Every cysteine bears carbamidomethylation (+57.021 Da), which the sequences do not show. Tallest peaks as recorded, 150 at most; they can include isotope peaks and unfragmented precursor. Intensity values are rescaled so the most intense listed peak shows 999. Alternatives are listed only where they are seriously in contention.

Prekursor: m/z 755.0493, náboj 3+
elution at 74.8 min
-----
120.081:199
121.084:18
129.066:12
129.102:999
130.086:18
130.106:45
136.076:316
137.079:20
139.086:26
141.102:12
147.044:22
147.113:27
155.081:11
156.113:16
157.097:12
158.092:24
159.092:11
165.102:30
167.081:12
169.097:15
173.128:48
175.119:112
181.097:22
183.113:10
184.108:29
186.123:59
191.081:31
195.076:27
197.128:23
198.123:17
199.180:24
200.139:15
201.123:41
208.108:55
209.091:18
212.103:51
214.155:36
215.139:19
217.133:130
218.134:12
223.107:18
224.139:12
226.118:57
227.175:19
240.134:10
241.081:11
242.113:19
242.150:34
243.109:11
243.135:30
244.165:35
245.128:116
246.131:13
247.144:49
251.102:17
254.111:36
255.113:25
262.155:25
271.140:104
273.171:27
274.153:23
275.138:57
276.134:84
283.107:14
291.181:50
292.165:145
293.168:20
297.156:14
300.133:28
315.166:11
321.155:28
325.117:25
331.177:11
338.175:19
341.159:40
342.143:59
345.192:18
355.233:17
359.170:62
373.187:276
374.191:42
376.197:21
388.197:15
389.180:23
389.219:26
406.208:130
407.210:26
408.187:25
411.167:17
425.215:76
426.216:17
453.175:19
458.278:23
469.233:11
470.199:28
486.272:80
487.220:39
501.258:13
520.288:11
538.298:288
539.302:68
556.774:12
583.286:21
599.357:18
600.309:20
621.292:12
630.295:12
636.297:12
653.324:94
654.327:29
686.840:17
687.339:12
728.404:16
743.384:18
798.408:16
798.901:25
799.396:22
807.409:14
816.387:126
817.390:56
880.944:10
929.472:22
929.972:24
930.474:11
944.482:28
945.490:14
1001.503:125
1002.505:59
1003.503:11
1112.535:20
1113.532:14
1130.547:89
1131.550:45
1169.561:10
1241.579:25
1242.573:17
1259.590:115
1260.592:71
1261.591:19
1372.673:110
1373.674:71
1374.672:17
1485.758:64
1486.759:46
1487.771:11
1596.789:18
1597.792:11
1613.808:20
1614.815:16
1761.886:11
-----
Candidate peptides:
* YKNPFQLLEEGKYDISYR: confident, 99%
Calculated mass: 2262.1321 Da
Precursor mass error: -2.7 ppm
Matched intensity: 66%
From protein: Conserved domain protein (TDE_1664, Q73M46)
Location: 77-94
Organism: Treponema denticola
Order taken from the database: Y1-K2, S16-Y17
Fragment matches: 175.119 (y1), 425.215 (y3), 538.298 (y4), 653.324 (y5), 816.387 (y6), 944.482 (y7), 1001.503 (y8), 501.258 (y8²⁺), 1130.547 (y9), 1259.590 (y10), 630.295 (y10²⁺), 1372.673 (y11), 686.840 (y11²⁺), 1485.758 (y12), 743.384 (y12²⁺), 1613.808 (y13), 807.409 (y13²⁺), 880.944 (y14²⁺), 929.472 (y15²⁺), 292.165 (b2), 406.208 (b3), 158.092 (y1-NH3), 321.155 (y2-NH3), 408.187 (y3-NH3), 520.288 (y4-H2O), 636.297 (y5-NH3), 1112.535 (y9-H2O), 556.774 (y9-H2O²⁺), 1241.579 (y10-H2O), 621.292 (y10-H2O²⁺), 1596.789 (y13-NH3), 798.408 (y13-H2O²⁺), 798.901 (y13-NH3²⁺), 274.153 (b2-H2O), 275.138 (b2-NH3), 388.197 (b3-H2O), 389.180 (b3-NH3), 173.128 (internal IS-CO), 183.113 (internal IS-H2O), 184.108 (internal NP-CO), 186.123 (internal GK), 199.180 (internal LL-CO), 201.123 (internal IS), 212.103 (internal NP), 214.155 (internal QL-CO), 215.139 (internal LE-CO), 217.133 (internal PF-CO), 223.107 (internal SY-CO), 227.175 (internal LL), 242.150 (internal QL), 243.135 (internal LE), 245.128 (internal PF), 251.102 (internal SY), 276.134 (internal FQ), 297.156 (internal EGK-H2O), 315.166 (internal EGK), 355.233 (internal QLL), 359.170 (internal NPF), 373.187 (internal PFQ), 389.219 (internal FQL), 486.272 (internal PFQL), 599.357 (internal PFQLL), 120.081 (imm(F)), 136.076 (imm(Y)), 121.084 (imm(F) isotope), 137.079 (imm(Y) isotope), 218.134 (internal PF-CO isotope), 246.131 (internal PF isotope), 293.168 (b2 isotope), 374.191 (internal PFQ isotope), 407.210 (b3 isotope), 426.216 (y3 isotope), 539.302 (y4 isotope), 654.327 (y5 isotope), 687.339 (y11²⁺ isotope), 799.396 (y13-NH3²⁺ isotope), 817.390 (y6 isotope), 929.972 (y15²⁺ isotope), 930.474 (y15²⁺ 2nd isotope), 945.490 (y7 isotope), 1002.505 (y8 isotope), 1003.503 (y8 2nd isotope), 1113.532 (y9-H2O isotope), 1131.550 (y9 isotope), 1242.573 (y10-H2O isotope), 1260.592 (y10 isotope), 1261.591 (y10 2nd isotope), 1373.674 (y11 isotope), 1374.672 (y11 2nd isotope), 1486.759 (y12 isotope), 1487.771 (y12 2nd isotope), 1597.792 (y13-NH3 isotope), 1614.815 (y13 isotope)

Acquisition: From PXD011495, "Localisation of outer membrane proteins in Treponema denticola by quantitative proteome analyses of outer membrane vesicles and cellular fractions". organism=Treponema denticola ATCC 35405. Experimental condition: strain: ATCC 35405. The peptides result from digestion with trypsin. MS instrument: Q Exactive.